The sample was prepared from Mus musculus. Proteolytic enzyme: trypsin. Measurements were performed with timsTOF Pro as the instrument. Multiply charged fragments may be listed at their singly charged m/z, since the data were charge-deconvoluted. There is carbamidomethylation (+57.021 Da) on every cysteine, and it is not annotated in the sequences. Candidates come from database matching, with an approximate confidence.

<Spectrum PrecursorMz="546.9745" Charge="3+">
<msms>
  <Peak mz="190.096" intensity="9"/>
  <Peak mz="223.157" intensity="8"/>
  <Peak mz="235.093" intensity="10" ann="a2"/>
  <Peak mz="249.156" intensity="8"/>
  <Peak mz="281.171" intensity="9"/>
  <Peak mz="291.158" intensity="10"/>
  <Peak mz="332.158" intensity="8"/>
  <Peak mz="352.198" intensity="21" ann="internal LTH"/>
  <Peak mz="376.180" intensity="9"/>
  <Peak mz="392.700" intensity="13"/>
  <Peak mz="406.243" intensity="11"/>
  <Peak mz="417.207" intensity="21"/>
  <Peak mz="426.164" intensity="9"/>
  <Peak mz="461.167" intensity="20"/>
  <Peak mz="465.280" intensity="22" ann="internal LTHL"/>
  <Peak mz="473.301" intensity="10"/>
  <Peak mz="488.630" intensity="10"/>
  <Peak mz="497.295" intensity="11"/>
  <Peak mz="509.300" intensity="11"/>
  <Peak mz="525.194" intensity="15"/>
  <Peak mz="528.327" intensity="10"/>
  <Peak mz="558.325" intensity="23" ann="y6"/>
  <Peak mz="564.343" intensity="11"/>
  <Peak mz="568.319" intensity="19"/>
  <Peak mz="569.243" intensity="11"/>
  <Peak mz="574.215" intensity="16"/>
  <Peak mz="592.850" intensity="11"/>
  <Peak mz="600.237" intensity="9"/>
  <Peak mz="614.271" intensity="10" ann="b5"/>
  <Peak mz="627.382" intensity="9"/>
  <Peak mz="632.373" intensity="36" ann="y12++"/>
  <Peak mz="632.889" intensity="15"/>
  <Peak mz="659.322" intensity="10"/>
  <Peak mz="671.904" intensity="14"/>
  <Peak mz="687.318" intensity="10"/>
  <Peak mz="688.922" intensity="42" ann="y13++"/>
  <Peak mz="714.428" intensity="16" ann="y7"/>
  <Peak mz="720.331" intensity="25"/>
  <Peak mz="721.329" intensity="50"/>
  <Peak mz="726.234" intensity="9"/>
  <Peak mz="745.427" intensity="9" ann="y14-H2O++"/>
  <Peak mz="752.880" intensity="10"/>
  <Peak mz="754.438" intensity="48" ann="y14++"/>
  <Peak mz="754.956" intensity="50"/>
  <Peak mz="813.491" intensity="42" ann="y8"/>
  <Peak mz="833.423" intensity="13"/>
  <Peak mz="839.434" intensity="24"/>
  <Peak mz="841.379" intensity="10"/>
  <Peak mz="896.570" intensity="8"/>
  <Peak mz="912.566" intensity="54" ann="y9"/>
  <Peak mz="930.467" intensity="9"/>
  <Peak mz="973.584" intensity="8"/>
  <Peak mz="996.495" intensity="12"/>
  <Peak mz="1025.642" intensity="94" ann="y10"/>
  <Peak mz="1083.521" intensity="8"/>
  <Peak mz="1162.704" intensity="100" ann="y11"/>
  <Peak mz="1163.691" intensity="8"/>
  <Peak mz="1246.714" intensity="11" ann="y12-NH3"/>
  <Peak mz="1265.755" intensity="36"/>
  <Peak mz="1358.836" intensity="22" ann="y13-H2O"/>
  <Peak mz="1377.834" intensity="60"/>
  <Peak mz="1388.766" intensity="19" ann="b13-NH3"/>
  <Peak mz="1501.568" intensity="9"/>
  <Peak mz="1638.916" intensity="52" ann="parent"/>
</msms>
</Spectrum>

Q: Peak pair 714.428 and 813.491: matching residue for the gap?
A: Peak-to-peak difference 99.063; matches valine (V), residue mass 99.068.

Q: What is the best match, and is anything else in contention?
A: MMLTHLVVRPGLGSK
ID confidence: near certain, 99%

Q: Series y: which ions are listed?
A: y6, y7, y8, y9, y10, y11, y12, y13 and y14.